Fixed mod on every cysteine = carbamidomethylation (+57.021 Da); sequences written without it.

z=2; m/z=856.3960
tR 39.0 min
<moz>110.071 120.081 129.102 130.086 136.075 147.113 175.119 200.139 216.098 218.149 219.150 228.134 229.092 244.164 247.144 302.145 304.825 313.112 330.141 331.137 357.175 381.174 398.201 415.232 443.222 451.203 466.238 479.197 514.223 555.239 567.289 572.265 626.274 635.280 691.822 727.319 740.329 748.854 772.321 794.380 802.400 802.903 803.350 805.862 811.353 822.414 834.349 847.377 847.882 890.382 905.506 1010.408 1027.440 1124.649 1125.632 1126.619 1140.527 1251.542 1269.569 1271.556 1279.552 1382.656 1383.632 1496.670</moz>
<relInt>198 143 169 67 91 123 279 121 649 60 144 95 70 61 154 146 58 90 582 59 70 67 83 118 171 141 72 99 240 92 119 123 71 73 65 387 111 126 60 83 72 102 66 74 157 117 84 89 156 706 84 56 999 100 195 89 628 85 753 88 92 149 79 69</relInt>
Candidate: TNNIELHYCTGAYR
Match probability: 99%
Chemical formula: C73H110N22O24S; Bonds covered: 11 of 13; Protein match: Integrator complex subunit 13 (INTS13, Q9NVM9); Protein's organism: Homo sapiens; Precursor neutral mass: 1710.777 Da; Order taken from the database: G11-Y13
Fragment assignments: y8 1027.440, y10 1269.569, y7 890.382, b2 216.098, y9 1140.527, b3 330.141, y6 727.319, y1 175.119, y8^2 514.223, imm H 110.071, b4 443.222, parent-NH3^2 847.882, y11 1382.656, a3 302.145, y12^2 748.854, b5 572.265, internal NI-CO 200.139, y5 567.289, a4 415.232, b7 822.414, y12-NH3^2 740.329, internal NI 228.134, b5-NH3 555.239, imm Y 136.075, b3-NH3 313.112, parent-H2O^2 847.377, y10-H2O 1251.542, y13^2 805.862, y10^2 635.280, y4 466.238, y10-H2O^2 626.274, internal NIE 357.175, internal NN 229.092, y12 1496.670, y11^2 691.822, y8-NH3 1010.408

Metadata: Organism: Homo sapiens. Sample details: material: liver tissue; method: LC-MS/MS, Q Exactive HF. Protein digestion was performed with trypsin. Fragmentation mode: HCD.